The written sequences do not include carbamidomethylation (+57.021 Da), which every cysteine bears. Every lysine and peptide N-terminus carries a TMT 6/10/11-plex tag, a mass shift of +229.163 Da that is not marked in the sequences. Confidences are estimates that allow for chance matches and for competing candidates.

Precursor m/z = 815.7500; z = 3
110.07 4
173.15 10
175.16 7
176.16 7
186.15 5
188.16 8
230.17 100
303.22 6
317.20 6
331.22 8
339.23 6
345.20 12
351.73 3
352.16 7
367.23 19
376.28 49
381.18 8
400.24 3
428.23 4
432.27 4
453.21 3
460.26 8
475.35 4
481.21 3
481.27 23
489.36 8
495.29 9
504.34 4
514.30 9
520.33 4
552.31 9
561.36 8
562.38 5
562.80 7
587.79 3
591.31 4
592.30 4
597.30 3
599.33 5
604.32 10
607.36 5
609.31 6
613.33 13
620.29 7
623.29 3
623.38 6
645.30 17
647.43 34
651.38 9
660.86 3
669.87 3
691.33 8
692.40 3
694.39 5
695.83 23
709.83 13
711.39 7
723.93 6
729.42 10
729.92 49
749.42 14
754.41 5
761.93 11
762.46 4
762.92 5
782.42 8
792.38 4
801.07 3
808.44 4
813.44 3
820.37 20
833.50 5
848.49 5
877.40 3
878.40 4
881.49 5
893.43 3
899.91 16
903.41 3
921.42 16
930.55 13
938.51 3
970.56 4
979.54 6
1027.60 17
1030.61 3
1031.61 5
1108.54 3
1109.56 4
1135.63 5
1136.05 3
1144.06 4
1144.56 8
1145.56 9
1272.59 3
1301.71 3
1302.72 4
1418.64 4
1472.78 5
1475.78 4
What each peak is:
y_1 +K: 376.28
y_2 +L: 489.36
y_4 +GT: 647.43
y_5 +D: 762.46
y_6 +A: 833.50
y_7 +P: 930.55
y_8 +P: 1027.60
y_8++: 514.30
y_12++: 762.92
y_13++ +T: 813.44
b_1 +T: 331.22
b_2 +E: 460.26
b_3 +C: 620.29
b_4 +A: 691.33
b_5 +E: 820.37
b_6 +T: 921.42
b_8++ +PR: 587.79
b_9++ +D: 645.30
b_10 +E: 1418.64
b_10++: 709.83
b_14++: 899.91
b_6-H2O: 903.41
a_1: 303.22
a_2: 432.27
a_3: 592.30
a_5: 792.38
a_6: 893.43
int PPAD: 381.18
tag ion: 230.17
Candidate sequences:
1. TECAETPRDEPPADGTLK	99%
Chemical formula: C97[13C]8H171N25[15N]2O37S; Calculated monoisotopic mass: 2444.2259 Da; Mass error: +0.9 ppm; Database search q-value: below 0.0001; Protein: Serine/threonine-protein phosphatase 5 (Ppp5c, Q60676); Protein positions: 9-26
Likely co-fragmented peptide: KDSGDYTITAENSSGSK, 3+, precursor 816.44. Ions: y_3 520.33, y_4 607.36, y_5 694.39, y_6 808.44

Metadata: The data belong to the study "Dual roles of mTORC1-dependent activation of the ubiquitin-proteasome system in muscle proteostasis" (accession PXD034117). Species: Mus musculus. Recorded for this sample: material: skeletal muscle. Peptides were generated by digestion with trypsin. The peptides were measured on Q Exactive HF.